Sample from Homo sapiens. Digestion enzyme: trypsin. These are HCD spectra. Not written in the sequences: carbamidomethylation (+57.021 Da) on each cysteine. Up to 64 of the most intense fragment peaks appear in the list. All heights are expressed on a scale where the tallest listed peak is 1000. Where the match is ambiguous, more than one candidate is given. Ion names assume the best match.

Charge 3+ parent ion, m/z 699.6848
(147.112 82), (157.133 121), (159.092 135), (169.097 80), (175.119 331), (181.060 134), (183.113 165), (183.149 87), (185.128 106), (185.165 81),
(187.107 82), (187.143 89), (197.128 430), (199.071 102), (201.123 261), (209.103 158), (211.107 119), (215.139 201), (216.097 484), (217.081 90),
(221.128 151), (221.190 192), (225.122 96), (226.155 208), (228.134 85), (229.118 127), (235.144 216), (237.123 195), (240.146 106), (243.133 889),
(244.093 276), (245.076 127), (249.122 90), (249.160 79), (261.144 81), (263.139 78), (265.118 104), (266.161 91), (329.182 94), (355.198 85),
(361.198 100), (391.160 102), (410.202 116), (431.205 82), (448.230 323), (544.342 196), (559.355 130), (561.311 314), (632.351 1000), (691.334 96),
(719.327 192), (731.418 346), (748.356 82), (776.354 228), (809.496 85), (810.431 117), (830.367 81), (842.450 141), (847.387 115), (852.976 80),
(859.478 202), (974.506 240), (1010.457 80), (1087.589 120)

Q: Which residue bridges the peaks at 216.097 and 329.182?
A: Peak-to-peak difference 113.085; matches leucine or isoleucine (L/I), residue mass 113.084.

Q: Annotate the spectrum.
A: 175.12 y1, 361.20 y2, 448.23 y3, 561.31 y4, 632.35 y5, 731.42 y6, 859.48 y7, 974.51 y8, 1087.59 y9, 216.10 b2, 329.18 b3, 847.39 b7, 1010.46 b8, 431.21 y3-NH3, 842.45 y7-NH3, 199.07 b2-NH3, 830.37 b7-NH3, 391.16 NEF internal, 159.09 W immonium

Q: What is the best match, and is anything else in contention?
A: SQLQNEFYLDQVALSWR
Confidence: near certain

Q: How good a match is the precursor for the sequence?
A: The error is -0.1 ppm, given a calculated m/z of 699.6848.

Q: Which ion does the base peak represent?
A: m/z 632.351 is identified as y5, representing the last 5 residues (ALSWR), charge 1+.

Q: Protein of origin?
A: Collagen alpha-2(VI) chain (COL6A2, P12110), residues 79 to 95.

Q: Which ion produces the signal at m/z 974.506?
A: The ion y8 accounts for m/z 974.506: the last 8 residues (DQVALSWR), charge 1+.